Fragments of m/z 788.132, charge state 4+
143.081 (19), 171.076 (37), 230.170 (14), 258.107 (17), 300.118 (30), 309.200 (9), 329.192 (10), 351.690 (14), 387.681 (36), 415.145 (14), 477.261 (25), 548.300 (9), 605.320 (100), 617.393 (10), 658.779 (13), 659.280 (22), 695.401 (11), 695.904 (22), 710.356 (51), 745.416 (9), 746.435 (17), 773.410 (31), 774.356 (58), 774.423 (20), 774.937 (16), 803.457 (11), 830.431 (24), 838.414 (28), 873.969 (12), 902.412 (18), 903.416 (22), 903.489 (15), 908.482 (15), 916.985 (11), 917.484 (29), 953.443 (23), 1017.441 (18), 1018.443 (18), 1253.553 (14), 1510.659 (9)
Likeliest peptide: no reliable match

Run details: Sample: Homo sapiens. Digestion protease: trypsin. The instrument in this experiment was Orbitrap Exploris 480; ions were fragmented by HCD.